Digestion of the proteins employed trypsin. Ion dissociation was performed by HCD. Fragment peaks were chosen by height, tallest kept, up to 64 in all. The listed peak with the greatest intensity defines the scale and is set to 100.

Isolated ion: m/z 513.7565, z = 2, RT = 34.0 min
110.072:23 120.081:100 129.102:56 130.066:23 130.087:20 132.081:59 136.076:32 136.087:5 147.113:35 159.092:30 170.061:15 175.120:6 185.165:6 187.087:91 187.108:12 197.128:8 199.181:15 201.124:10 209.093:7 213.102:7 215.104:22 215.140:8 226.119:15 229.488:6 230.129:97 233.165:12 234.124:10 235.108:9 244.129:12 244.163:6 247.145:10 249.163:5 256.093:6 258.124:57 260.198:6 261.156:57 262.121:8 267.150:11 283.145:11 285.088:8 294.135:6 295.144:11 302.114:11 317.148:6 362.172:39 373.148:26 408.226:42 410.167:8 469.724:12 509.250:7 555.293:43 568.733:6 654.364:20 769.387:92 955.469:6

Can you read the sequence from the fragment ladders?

The precursor sits at m/z 513.7565 with charge 2+, so the neutral mass is 1025.498 Da.

The y-ion series, read from the C-terminus, with a start of 19.018 (water plus a proton):
y1 147.113: +128.095 = K
y2 261.156: +114.043 = N
y3 408.226: +147.070 = F
y4 555.293: +147.067 = F
y5 654.364: +99.071 = V
y6 769.387: +115.023 = D
y7 955.469: +186.082 = W
From the final y ion to the full peptide (MH+): 71.04 = A

We read the b series from the N-terminus, starting from a proton (1.007):
b2 258.124: +257.117 = a gap consistent with A + W, or E + Q
b3 373.148: +115.024 = D

The peptide assignment is AWDVFFNK, for which the calculated mass is 1025.497 Da.

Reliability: confident
Matched peaks: {"120.08": "immonium F", "129.10": "y1-H2O", "130.09": "y1-NH3", "147.11": "y1", "159.09": "immonium W", "187.11": "internal-DV-CO", "215.10": "internal-DV", "230.13": "a2", "234.12": "internal-FN-CO", "244.13": "y2-NH3", "247.15": "internal-VF", "258.12": "b2", "261.16": "y2", "262.12": "internal-FN", "267.15": "internal-FF-CO", "295.14": "internal-FF", "302.11": "internal-WD", "362.17": "internal-DVF", "373.15": "b3", "408.23": "y3", "469.72": "y7-NH3++", "555.29": "y4", "654.36": "y5", "769.39": "y6", "955.47": "y7"}